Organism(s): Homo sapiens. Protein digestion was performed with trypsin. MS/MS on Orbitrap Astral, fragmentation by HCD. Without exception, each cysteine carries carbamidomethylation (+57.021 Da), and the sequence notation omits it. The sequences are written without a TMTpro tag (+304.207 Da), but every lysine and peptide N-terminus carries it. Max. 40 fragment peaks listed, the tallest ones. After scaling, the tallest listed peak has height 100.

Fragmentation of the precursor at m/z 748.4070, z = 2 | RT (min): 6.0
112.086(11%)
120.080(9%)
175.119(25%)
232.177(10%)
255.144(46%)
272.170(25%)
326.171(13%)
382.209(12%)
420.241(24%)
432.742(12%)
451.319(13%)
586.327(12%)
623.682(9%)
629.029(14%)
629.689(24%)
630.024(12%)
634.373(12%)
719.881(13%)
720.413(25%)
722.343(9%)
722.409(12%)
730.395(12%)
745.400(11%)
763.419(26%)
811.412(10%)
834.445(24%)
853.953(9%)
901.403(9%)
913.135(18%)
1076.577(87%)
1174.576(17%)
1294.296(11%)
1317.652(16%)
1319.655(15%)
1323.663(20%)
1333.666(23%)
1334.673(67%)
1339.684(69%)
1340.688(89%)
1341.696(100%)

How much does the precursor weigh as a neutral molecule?
1494.799 Da; that is (m/z − 1.00728) times 2.

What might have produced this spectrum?
DEITFVSGAPR
ID confidence: 99%

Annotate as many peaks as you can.
1076.58 [y10], 255.14 [y2-NH3], 763.42 [b4], 272.17 [y2], 175.12 [y1], 420.24 [b1], 834.45 [y8], 634.37 [a3], 586.33 [y6], 112.09 [imm. R-NH3], 745.40 [b4-H2O], 120.08 [imm. F]

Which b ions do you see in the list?
b1 and b4.

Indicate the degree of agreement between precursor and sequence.
The m/z should be 748.4074 in theory, so the error is -0.6 ppm.